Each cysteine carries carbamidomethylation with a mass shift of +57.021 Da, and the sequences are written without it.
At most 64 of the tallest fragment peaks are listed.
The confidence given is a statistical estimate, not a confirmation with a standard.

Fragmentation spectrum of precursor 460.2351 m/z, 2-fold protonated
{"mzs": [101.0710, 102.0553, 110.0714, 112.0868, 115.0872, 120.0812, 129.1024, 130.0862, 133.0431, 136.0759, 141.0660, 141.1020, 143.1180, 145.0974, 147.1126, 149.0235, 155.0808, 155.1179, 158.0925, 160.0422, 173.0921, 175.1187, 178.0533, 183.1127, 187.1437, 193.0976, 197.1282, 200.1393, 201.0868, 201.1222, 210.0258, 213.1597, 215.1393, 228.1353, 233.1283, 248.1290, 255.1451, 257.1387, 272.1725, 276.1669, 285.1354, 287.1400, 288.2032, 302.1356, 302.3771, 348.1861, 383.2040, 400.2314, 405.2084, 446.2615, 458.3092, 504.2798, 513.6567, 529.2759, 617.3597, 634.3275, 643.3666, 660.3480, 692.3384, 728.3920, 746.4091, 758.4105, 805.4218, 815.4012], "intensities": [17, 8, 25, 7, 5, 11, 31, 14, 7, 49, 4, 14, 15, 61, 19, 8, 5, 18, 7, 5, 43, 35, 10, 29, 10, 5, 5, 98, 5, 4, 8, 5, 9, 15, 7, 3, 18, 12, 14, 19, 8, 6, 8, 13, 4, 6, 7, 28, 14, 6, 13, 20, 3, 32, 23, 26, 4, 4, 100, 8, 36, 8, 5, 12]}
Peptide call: NLYEQPR
Conf.: 99%
Could also be: none
PTMs: none; Monoisotopic mass: 918.4559 Da; Error: -0.3 ppm; Share of listed intensity explained: 41%; Backbone bonds with an ion: 6 of 6; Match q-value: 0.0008; Observed mass: 918.456 Da
Fragment assignments: 101.0710 = immonium Q, 102.0553 = immonium E, 112.0868 = immonium R-NH3, 136.0759 = immonium Y, 158.0925 = y1-NH3, 175.1187 = y1, 200.1393 = a2, 228.1353 = b2, 255.1451 = y2-NH3, 272.1725 = y2, 383.2040 = y3-NH3, 400.2314 = y3, 529.2759 = y4, 692.3384 = y5, 805.4218 = y6

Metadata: Digestion enzyme: trypsin. Acquired on Orbitrap Fusion. Fragment peaks have been charge-reduced to 1+ wherever their charge could be determined.